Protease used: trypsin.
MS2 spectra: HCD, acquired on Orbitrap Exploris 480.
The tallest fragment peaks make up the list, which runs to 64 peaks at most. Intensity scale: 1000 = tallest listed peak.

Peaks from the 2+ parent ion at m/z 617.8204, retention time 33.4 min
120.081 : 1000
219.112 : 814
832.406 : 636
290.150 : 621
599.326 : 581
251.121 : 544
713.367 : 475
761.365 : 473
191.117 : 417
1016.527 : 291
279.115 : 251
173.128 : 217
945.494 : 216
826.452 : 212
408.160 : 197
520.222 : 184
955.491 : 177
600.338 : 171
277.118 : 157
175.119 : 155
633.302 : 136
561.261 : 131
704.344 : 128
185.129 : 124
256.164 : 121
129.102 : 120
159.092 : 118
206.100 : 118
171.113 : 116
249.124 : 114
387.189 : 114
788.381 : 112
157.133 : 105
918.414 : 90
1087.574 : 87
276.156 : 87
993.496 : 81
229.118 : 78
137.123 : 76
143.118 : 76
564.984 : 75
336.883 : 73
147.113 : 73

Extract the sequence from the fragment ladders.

The precursor at m/z 617.8204 with charge 2+ has a neutral mass of 1233.626 Da.

y series, read from the C-terminus, starting from water plus a proton (19.018):
y1 147.113: +128.095 = K
y2 276.156: +129.043 = E
y4 520.222: +244.066 = possibly D + E
y5 633.302: +113.080 = L/I
y6 704.344: +71.042 = A
y7 761.365: +57.021 = G
y8 832.406: +71.041 = A
y9 945.494: +113.088 = L/I
y10 1016.527: +71.033 = A
y11 1087.574: +71.047 = A
Delta (MH+ - last y): 147.06 = F

In the b series, reading runs from the N-terminus and begins at a proton (1.007):
b2 219.112: +218.105 = possibly A + F
b3 290.150: +71.038 = A

Sequence with mass gaps: FAALAGAL{244.066}EK. Leu and Ile weigh the same, so both are written L.

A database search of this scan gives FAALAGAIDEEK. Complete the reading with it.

244.066 = DE (calculated 244.070)
Total: 1233.624 Da calculated, 1233.626 Da from the precursor.

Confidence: very high, 99%
Matched peaks: 120.081 [F immonium], 129.102 [y1-H2O], 147.113 [y1], 157.133 [internal AL-CO], 185.129 [internal AL], 191.117 [a2], 219.112 [b2], 229.118 [internal ID], 256.164 [internal AAL], 276.156 [y2], 290.150 [b3], 387.189 [y3-H2O], 520.222 [y4], 633.302 [y5], 704.344 [y6], 761.365 [y7], 832.406 [y8], 945.494 [y9], 1016.527 [y10], 1087.574 [y11]